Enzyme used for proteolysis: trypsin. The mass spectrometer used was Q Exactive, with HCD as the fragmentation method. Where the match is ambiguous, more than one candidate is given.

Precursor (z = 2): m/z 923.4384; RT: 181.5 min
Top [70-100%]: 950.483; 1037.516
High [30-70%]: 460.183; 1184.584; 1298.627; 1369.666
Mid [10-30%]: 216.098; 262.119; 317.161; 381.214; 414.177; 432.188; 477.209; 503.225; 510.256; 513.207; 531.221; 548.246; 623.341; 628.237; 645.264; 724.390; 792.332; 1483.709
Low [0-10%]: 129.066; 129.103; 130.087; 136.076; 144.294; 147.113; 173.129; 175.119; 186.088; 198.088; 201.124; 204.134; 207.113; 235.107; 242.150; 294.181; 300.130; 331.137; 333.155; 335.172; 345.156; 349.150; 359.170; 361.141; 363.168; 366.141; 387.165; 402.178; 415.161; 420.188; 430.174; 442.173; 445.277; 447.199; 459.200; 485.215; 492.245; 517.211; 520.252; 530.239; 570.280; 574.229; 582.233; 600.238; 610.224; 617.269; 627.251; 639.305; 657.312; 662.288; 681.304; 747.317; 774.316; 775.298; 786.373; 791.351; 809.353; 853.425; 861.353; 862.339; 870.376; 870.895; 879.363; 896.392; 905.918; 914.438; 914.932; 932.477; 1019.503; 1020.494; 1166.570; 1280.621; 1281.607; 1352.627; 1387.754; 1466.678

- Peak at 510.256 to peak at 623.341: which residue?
  The gap equals 113.085 and corresponds to leucine or isoleucine (L/I), which has a residue mass of 113.084.

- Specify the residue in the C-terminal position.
  Lysine [K].

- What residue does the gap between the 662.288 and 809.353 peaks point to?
  The residue mass of phenylalanine (F) is 147.068, which matches the gap of 147.065.

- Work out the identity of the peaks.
  147.113 is y1, 294.181 is y2, 381.214 is y3, 510.256 is y4, 623.341 is y5, 724.390 is y6, 853.425 is y7, 950.483 is y8, 1037.516 is y9, 1184.584 is y10, 1298.627 is y11, 1369.666 is y12, 1483.709 is y13, 129.066 is b2, 216.098 is b3, 363.168 is b4, 477.209 is b5, 548.246 is b6, 662.288 is b7, 809.353 is b8, 896.392 is b9, 129.103 is y1-18, 130.087 is y1-17, 492.245 is y4-18, 932.477 is y8-18, 1019.503 is y9-18, 1020.494 is y9-17, 1166.570 is y10-18, 1280.621 is y11-18, 1281.607 is y11-17, 1352.627 is y12-17, 1466.678 is y13-17, 198.088 is b3-18, 345.156 is b4-18, 459.200 is b5-18, 460.183 is b5-17, 530.239 is b6-18, 531.221 is b6-17, 645.264 is b7-17, 791.351 is b8-18, 792.332 is b8-17, 879.363 is b9-17, 335.172 is a4, 520.252 is a6, 914.438 is precursor-18^2, 914.932 is precursor-17^2, 186.088 is internal-NA, 207.113 is internal-SF-28, 235.107 is internal-SF, 262.119 is internal-FN, 300.130 is internal-NAN, 333.155 is internal-FNA, 349.150 is internal-SFN, 420.188 is internal-SFNA, 447.199 is internal-FNAN, 570.280 is internal-PETLE, 657.312 is internal-PETLES

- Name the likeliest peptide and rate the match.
  AGSFNANFSPETLESFK
P(correct): 99%